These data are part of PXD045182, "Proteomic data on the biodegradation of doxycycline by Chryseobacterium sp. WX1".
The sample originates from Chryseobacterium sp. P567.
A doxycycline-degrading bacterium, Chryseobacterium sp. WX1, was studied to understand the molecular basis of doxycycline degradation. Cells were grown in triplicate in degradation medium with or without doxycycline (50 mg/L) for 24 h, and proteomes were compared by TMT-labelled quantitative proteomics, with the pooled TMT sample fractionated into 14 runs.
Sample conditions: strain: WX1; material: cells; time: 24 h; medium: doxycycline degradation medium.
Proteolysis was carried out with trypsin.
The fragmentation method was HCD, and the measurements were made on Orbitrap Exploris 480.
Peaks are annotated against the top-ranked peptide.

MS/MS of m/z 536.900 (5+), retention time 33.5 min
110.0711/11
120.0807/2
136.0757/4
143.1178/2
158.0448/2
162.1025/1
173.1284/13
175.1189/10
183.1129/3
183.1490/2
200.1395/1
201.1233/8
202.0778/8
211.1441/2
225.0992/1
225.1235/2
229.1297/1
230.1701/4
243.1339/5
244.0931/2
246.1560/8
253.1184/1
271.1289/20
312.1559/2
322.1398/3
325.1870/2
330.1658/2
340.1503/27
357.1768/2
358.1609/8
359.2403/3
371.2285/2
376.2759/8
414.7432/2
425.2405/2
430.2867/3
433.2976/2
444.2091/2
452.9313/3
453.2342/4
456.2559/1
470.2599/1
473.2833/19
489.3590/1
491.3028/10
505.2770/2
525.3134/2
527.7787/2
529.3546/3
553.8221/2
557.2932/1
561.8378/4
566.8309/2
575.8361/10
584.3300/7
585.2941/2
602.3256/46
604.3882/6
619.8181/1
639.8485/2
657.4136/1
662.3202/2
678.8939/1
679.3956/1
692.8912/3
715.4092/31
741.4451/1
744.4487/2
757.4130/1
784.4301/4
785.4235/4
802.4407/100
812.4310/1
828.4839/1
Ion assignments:
ion	m/z
y1 +K(+229.16)	376.28
y2 +D	491.30
y2^2	246.16
y3 +I	604.39
y4 +H	741.45
y4^2	371.23
y5 +S	828.48
y5^2	414.74
y8^2 +PLE	584.33
b2 +(+229.16)-IS	430.29
b3 +V	529.35
b4 +Q	657.41
b5 +S	744.45
b12^2	757.41
y6-H2O^2	470.26
Imm-H	110.07
tag ion	230.17
Candidate sequences:
- (+229.16)-ISVQSIGLTPHEPLESHIDK(+229.16) plus a sodium ion in place of a proton (+21.982 Da), site not determined (0.90)
Protein: Ribosome-associated translation inhibitor RaiA (EU348_02205, A0A411DI38)
Protein positions: 3-22